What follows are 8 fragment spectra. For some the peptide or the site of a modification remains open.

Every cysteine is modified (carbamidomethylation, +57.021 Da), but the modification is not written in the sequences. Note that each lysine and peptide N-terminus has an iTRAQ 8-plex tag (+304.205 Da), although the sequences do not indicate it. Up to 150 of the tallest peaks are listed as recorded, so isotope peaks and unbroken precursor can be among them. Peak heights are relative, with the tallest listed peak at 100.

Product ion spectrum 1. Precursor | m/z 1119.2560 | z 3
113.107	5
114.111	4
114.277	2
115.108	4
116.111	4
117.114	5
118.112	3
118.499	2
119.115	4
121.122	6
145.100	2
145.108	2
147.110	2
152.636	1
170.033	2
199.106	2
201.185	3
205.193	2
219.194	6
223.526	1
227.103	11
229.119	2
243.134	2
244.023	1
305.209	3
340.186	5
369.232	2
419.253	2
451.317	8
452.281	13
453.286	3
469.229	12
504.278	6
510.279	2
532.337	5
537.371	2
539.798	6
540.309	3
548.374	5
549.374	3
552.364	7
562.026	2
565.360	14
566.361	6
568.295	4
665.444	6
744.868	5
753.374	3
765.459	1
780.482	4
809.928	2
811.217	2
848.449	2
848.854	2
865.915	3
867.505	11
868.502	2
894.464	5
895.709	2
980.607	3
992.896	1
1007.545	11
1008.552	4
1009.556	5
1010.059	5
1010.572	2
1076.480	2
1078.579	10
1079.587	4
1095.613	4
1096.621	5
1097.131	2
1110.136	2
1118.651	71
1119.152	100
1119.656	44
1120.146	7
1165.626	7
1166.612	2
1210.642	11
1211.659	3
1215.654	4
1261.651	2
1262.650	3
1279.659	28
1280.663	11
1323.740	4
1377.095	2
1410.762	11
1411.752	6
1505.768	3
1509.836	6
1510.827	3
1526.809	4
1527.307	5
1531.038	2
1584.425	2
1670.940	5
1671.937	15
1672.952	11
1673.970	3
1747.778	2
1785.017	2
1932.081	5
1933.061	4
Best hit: NISM(ox)QIASNPEIQVVSLDDISDLTK as its M+1 isotope
Reliability: fair
Other contenders: NISM(ox)QIASNPEIQ(deam)VVSLDDISDLTK (speculative)
Precursor neutral mass: 3354.746 Da (M+1 peak)
Labelled peaks for the first candidate: y1 = 451.317; y2 = 552.364; y3 = 665.444; y4 = 780.482; y5 = 867.505; y6 = 980.607; y7 = 1095.613; y8 = 1210.642; y9 = 1323.740; y10 = 1410.762; y11 = 1509.836; b1 = 419.253; b2 = 532.337; b5 = 894.464; b6 = 1007.545; b7 = 1078.579; b8 = 1165.626; b9 = 1279.659; b11 = 1505.768; y7-NH3++ = 539.798; b9-CH4SO = 1215.654; b9-H2O = 1261.651; b9-NH3 = 1262.650; internal PE-CO = 199.106; internal PE = 227.103; internal LD = 229.119; internal EI = 243.134; internal PEI = 340.186; intact tag = 305.209; reporter = 113.107; reporter = 114.111; reporter = 115.108; reporter = 116.111; reporter = 117.114; reporter = 118.112; reporter = 119.115; reporter = 121.122; y5 iso1 = 868.502; b6 iso1 = 1008.552; b6 iso2 = 1009.556; b7 iso1 = 1079.587; y7 iso1 = 1096.621; b9 iso1 = 1280.663; y11 iso1 = 1510.827

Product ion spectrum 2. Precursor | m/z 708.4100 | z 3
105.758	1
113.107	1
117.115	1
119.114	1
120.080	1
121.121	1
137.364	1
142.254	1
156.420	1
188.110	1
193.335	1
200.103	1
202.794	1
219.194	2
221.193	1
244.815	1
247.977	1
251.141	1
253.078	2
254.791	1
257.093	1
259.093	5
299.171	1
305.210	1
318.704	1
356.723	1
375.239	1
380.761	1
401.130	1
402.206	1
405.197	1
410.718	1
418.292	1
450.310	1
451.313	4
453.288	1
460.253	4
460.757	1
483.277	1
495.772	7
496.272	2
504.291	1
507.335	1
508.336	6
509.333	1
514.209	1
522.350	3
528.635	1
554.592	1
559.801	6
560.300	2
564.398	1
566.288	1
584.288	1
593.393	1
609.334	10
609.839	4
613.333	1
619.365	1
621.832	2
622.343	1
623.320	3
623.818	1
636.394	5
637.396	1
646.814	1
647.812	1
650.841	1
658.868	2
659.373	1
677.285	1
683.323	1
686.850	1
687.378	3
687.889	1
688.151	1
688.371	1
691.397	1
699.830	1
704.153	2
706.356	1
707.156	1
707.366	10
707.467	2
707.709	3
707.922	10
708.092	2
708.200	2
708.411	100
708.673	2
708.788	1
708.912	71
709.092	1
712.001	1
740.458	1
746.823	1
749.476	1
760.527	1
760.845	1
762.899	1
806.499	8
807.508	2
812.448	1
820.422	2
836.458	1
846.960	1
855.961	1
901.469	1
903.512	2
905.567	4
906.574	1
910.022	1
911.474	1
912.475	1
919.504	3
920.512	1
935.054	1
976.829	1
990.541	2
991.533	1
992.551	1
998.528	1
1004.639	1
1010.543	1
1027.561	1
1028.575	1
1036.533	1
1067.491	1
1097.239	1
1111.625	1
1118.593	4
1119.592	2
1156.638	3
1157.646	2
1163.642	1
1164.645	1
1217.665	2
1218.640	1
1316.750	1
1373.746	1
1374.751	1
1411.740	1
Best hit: GSEIEVAQVVGIQGK as its M+1 isotope
Reliability: firm
PTMs: only the fixed ones
Explained intensity: 15%
Precursor neutral mass: 2122.208 Da (M+1 peak)
Labelled peaks: y1 = 451.313; y2 = 508.336; y3 = 636.394; y3++ = 318.704; y4 = 749.476; y4++ = 375.239; y5 = 806.499; y6 = 905.567; y6++ = 453.288; y7 = 1004.639; b4 = 691.397; b5 = 820.422; b6 = 919.504; b7 = 990.541; b8 = 1118.593; b9 = 1217.665; b10 = 1316.750; b11 = 1373.746; y3-NH3 = 619.365; internal VAQ = 299.171; intact tag = 305.210; reporter = 113.107; reporter = 117.115; reporter = 119.114; reporter = 121.121; y3 iso1 = 637.396; y5 iso1 = 807.508; y6 iso1 = 906.574; b6 iso1 = 920.512; b8 iso1 = 1119.592; b11 iso1 = 1374.751

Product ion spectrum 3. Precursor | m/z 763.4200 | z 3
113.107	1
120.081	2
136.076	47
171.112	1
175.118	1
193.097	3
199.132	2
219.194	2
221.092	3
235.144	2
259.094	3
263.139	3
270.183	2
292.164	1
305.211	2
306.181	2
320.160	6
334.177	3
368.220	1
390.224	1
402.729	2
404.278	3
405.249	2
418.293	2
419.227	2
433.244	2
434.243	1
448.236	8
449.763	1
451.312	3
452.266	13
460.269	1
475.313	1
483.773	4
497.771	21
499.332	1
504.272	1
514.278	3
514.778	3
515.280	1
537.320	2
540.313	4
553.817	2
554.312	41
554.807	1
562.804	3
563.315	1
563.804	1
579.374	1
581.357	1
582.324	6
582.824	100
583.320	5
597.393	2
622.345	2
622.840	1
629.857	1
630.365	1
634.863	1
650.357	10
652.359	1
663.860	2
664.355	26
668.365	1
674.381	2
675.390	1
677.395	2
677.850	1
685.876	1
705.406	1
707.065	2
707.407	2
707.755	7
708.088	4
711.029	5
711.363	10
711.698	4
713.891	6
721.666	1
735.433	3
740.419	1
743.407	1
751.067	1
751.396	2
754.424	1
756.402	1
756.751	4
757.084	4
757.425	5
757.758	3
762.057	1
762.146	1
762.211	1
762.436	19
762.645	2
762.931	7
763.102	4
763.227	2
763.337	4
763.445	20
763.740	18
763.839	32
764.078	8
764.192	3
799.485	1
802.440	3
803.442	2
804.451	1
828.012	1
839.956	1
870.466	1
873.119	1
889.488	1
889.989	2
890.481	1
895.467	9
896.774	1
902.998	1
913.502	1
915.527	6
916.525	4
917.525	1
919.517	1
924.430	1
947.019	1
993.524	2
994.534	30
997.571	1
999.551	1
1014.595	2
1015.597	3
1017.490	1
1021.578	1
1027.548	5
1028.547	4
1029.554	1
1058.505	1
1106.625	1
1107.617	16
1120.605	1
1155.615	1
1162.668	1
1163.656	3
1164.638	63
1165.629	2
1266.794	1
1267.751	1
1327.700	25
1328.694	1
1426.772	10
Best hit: LYFANNPFVIQSEAVLR as its M+3 isotope
Reliability: good
PTMs: only the fixed ones
Explained intensity: 14%
Precursor neutral mass: 2287.238 Da (M+3 peak)
Labelled peaks: y1 = 175.118; y6 = 674.381; y7 = 802.440; y8 = 915.527; y9 = 1014.595; y11++ = 629.857; b1 = 418.293; b2 = 581.357; b5 = 913.502; b6 = 1027.548; y9-NH3 = 997.571; a6 = 999.551; prec-NH3+++ = 756.751; immonium Y = 136.076; intact tag = 305.211; reporter = 113.107; y6 iso1 = 675.390; prec-NH3+++ iso1 = 757.084; prec-NH3+++ iso2 = 757.425; prec-NH3+++ iso3 = 757.758; y7 iso1 = 803.442; y7 iso2 = 804.451; y8 iso1 = 916.525; y8 iso2 = 917.525; y9 iso1 = 1015.597; b6 iso1 = 1028.547; b6 iso2 = 1029.554

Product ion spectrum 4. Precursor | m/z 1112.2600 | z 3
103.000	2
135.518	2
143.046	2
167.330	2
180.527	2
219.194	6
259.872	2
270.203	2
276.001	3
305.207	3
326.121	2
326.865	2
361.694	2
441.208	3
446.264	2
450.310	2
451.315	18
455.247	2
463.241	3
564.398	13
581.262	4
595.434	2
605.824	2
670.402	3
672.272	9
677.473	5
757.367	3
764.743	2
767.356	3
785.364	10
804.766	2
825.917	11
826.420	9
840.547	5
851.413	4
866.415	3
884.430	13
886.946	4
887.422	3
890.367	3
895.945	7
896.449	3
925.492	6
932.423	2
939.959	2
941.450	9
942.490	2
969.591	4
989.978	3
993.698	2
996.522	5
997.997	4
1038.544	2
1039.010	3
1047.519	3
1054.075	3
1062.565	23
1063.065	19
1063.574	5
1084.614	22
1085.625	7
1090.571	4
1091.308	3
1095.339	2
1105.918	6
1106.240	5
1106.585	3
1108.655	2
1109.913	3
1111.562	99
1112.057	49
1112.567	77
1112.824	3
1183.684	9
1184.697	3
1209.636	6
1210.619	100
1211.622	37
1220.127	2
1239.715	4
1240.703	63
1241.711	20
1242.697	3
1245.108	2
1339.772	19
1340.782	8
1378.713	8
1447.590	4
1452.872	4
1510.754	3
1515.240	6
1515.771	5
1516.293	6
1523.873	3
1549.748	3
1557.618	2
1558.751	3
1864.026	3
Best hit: YTEQVADVPAGNTCALVGVDQ(deam)YLLK as its M+1 isotope
Reliability: good
PTMs: deamidation on Q21
Explained intensity: 47%
Precursor neutral mass: 3333.758 Da (M+1 peak)
Labelled peaks: y1 = 451.315; y2 = 564.398; y3 = 677.473; y4 = 840.547; y5 = 969.591; y6 = 1084.614; y7 = 1183.684; y8 = 1240.703; y9 = 1339.772; y9++ = 670.402; y10 = 1452.872; y11 = 1523.873; y17++ = 1062.565; b5 = 925.492; b6 = 996.522; b8 = 1210.619; b10 = 1378.713; b12 = 1549.748; prec-H2O+++ = 1105.918; internal PAGNT = 441.208; y17++ iso1 = 1063.065; y17++ iso2 = 1063.574; y6 iso1 = 1085.625; y7 iso1 = 1184.697; b8 iso1 = 1211.622; y8 iso1 = 1241.711; y9 iso1 = 1340.782

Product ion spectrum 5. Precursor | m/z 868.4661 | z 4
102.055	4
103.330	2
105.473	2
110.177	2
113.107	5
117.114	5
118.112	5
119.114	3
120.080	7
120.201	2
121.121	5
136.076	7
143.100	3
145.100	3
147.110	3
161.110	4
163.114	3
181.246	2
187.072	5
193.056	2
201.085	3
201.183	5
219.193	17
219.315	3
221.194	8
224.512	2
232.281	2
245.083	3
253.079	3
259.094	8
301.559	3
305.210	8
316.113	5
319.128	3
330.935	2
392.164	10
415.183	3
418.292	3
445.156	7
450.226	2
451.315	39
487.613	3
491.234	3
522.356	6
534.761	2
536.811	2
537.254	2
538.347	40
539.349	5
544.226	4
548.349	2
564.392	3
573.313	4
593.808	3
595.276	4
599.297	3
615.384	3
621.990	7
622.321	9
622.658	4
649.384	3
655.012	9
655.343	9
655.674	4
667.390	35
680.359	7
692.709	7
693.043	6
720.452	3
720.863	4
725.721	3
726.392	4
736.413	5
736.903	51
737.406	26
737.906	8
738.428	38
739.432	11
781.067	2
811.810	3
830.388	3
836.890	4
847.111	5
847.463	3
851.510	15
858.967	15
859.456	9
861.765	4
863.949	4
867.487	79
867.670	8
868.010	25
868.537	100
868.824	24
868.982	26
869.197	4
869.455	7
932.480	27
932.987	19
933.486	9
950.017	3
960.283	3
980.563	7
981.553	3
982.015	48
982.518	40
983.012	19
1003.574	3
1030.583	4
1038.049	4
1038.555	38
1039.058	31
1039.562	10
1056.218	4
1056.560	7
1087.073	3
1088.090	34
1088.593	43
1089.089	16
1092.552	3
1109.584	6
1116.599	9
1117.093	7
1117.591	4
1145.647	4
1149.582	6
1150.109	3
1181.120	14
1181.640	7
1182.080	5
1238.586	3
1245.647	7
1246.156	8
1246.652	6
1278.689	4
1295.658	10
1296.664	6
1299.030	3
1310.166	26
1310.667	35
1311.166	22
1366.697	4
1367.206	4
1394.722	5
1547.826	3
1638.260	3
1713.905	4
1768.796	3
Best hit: ELQNALDRDIPFM(ox)VIVGEEELAESK as its M+1 isotope
Reliability: firm
PTMs: oxidation on M13
Explained intensity: 59%
Precursor neutral mass: 3469.835 Da (M+1 peak)
Labelled peaks: y1 = 451.315; y2 = 538.347; y3 = 667.390; y4 = 738.428; y5 = 851.510; y6 = 980.563; y7 = 1109.584; y9 = 1295.658; y10 = 1394.722; b9++ = 680.359; b10++ = 736.903; b12++ = 858.967; b13++ = 932.480; b14++ = 982.015; b15++ = 1038.555; b16++ = 1088.090; b17++ = 1116.599; b18++ = 1181.120; b19++ = 1245.647; b20++ = 1310.166; b21++ = 1366.697; y3-H2O = 649.384; prec-NH3++++ = 863.949; internal GE = 187.072; internal AE = 201.085; internal GEE = 316.113; internal PFM(ox) = 392.164; internal VGEE = 415.183; internal GEEE = 445.156; internal PFM(ox)V = 491.234; immonium E = 102.055; intact tag = 305.210; reporter = 113.107; reporter = 117.114; reporter = 118.112; reporter = 119.114; reporter = 121.121; y2 iso1 = 539.349; b10++ iso1 = 737.406; b10++ iso2 = 737.906; y4 iso1 = 739.432; b13++ iso1 = 932.987; b13++ iso2 = 933.486; b14++ iso1 = 982.518; b14++ iso2 = 983.012; b15++ iso1 = 1039.058; b15++ iso2 = 1039.562; b16++ iso1 = 1088.593; b16++ iso2 = 1089.089; b17++ iso1 = 1117.093; b17++ iso2 = 1117.591; b19++ iso1 = 1246.156; b19++ iso2 = 1246.652; y9 iso1 = 1296.664; b20++ iso1 = 1310.667; b20++ iso2 = 1311.166; b21++ iso1 = 1367.206

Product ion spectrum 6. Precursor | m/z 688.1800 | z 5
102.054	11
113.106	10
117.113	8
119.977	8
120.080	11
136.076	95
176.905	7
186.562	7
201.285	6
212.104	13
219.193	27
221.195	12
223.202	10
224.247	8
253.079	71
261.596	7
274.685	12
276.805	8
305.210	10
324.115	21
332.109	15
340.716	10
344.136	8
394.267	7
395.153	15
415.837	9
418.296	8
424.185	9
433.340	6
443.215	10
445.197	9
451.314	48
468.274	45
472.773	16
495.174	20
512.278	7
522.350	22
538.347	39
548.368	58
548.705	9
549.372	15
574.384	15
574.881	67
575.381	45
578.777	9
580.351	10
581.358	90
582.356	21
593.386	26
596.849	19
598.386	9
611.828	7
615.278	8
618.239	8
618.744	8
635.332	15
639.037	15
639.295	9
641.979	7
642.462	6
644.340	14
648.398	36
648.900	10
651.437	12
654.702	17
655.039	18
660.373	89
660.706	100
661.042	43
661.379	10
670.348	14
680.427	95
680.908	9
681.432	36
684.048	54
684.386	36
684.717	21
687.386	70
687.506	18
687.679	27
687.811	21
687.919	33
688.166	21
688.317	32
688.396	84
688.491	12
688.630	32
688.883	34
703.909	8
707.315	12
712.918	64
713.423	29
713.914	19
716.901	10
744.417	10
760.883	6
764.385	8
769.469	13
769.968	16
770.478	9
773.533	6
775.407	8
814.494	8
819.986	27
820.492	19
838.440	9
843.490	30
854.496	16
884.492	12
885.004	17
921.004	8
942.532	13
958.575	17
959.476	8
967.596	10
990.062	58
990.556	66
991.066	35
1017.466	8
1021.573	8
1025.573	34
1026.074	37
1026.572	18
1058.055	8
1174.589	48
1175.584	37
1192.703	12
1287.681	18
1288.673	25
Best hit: YIVYTDDLVAPNETIEM(ox)PKAPK as its M+1 isotope
Reliability: firm
PTMs: oxidation on M17
Explained intensity: 58%
Precursor neutral mass: 3435.864 Da (M+1 peak)
Labelled peaks: y1 = 451.314; y2 = 548.368; y2++ = 274.685; y5++ = 574.881; y6++ = 648.398; y7++ = 712.918; y8++ = 769.469; y9++ = 819.986; y12++ = 990.062; y12+++ = 660.373; y13++ = 1025.573; y13+++ = 684.048; b1 = 468.274; b2 = 581.358; b3 = 680.427; b4 = 843.490; b7 = 1174.589; b8 = 1287.681; y7-H2O++ = 703.909; y18-NH3++ = 1288.673; internal PN = 212.104; internal TDD = 332.109; internal DDLV = 443.215; internal YTDD = 495.174; immonium E = 102.054; immonium Y = 136.076; intact tag = 305.210; reporter = 113.106; reporter = 117.113; y2 iso1 = 549.372; y5++ iso1 = 575.381; b2 iso1 = 582.356; y6++ iso1 = 648.900; y12+++ iso1 = 660.706; y12+++ iso2 = 661.042; y12+++ iso3 = 661.379; b3 iso1 = 681.432; y13+++ iso1 = 684.386; y13+++ iso2 = 684.717; y7++ iso1 = 713.423; y8++ iso1 = 769.968; y9++ iso1 = 820.492; y12++ iso1 = 990.556; y12++ iso2 = 991.066; y13++ iso1 = 1026.074; y13++ iso2 = 1026.572; b7 iso1 = 1175.584

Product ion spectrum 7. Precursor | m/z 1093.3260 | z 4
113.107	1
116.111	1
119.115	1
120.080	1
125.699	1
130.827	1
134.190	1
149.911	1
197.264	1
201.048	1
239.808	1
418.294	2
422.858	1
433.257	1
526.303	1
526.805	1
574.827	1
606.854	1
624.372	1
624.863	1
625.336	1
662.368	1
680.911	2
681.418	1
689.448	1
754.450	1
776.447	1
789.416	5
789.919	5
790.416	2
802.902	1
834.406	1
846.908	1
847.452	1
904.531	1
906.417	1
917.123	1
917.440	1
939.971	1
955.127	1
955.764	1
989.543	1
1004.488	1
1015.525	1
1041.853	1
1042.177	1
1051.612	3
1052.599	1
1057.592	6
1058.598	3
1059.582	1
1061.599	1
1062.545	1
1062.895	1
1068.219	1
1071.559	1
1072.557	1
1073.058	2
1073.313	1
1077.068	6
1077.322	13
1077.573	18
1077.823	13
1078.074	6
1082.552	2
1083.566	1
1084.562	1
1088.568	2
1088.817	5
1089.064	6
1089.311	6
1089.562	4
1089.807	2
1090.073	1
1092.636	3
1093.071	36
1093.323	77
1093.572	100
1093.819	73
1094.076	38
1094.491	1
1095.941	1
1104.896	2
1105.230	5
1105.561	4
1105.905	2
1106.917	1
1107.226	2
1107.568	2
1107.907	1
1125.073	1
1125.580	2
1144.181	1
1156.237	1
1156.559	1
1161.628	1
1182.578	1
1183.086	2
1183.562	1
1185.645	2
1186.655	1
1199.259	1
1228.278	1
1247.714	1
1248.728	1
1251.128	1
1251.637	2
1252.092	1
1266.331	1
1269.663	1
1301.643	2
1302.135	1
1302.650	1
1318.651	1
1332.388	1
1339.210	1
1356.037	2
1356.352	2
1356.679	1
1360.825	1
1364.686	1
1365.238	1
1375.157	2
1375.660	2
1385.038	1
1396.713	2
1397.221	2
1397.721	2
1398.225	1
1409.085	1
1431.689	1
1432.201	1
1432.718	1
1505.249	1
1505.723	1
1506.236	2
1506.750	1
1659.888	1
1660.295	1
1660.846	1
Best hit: LSALSQFPILFIMTHDSIGLGEDGPTHQPIETLESLR as its M+3 isotope
Reliability: good
PTMs: only the fixed ones
Explained intensity: 9%
Precursor neutral mass: 4369.275 Da (M+3 peak)
Labelled peaks: y7 = 847.452; y9 = 1057.592; y10 = 1185.645; y14++ = 789.416; y17++ = 939.971; y21++ = 1125.073; y22++ = 1182.578; y23++ = 1251.128; y23+++ = 834.406; y24++ = 1301.643; b1 = 418.294; b4 = 689.448; b6 = 904.531; b7 = 1051.612; y20-H2O++ = 1072.557; y20-NH3++ = 1073.058; reporter = 113.107; reporter = 116.111; reporter = 119.115; y14++ iso1 = 789.919; y14++ iso2 = 790.416; y9 iso1 = 1058.598; y21++ iso1 = 1125.580; y22++ iso1 = 1183.086; y10 iso1 = 1186.655; y23++ iso1 = 1251.637; y24++ iso1 = 1302.135

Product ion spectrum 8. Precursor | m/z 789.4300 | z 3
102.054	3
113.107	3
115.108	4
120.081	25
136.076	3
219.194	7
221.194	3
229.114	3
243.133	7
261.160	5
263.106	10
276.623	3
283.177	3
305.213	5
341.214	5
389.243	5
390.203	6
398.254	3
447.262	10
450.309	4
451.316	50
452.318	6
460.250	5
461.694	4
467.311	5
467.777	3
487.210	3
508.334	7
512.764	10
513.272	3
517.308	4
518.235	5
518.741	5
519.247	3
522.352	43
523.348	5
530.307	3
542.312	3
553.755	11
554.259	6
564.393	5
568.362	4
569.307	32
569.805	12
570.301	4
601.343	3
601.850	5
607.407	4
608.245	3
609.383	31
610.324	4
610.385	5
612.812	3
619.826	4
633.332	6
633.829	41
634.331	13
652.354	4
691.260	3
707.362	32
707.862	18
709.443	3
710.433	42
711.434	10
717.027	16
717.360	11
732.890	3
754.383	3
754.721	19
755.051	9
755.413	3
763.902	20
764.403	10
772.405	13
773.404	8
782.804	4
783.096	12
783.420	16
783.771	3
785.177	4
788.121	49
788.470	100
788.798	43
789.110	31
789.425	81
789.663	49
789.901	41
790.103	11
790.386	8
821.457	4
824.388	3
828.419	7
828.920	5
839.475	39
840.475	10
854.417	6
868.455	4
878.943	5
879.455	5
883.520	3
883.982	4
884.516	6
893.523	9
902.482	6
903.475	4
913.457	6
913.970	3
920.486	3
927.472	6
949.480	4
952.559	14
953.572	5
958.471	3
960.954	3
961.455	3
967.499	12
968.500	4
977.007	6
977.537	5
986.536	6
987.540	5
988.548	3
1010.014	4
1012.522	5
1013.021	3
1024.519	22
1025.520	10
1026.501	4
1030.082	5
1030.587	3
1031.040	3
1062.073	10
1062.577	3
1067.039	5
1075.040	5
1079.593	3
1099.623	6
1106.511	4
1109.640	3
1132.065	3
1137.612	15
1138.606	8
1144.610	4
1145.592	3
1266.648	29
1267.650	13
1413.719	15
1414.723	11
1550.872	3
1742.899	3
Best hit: EFADSLGIEFLETSAK as its M+1 isotope
Reliability: firm
PTMs: only the fixed ones
Explained intensity: 31%
Precursor neutral mass: 2365.268 Da (M+1 peak)
Labelled peaks: y1 = 451.316; y2 = 522.352; y3 = 609.383; y4 = 710.433; y5 = 839.475; y6 = 952.559; y7 = 1099.623; b3 = 652.354; b5 = 854.417; b6 = 967.499; b7 = 1024.519; b8 = 1137.612; b9 = 1266.648; b10 = 1413.719; y5-H2O = 821.457; y6-H2O++ = 467.777; y14-H2O++ = 883.982; b6-H2O = 949.480; prec-H2O+++ = 783.096; prec-NH3+++ = 783.420; internal IE = 243.133; internal FL = 261.160; internal IEF = 390.203; immonium E = 102.054; intact tag = 305.213; reporter = 113.107; reporter = 115.108; y1 iso1 = 452.318; y3 iso1 = 610.385; y4 iso1 = 711.434; y5 iso1 = 840.475; b6 iso1 = 968.500; b7 iso1 = 1025.520; b8 iso1 = 1138.606; b9 iso1 = 1267.650; b10 iso1 = 1414.723

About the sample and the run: Sample organism: Phaeodactylum tricornutum. The proteins were cleaved with trypsin. The instrument used was LTQ Orbitrap Velos.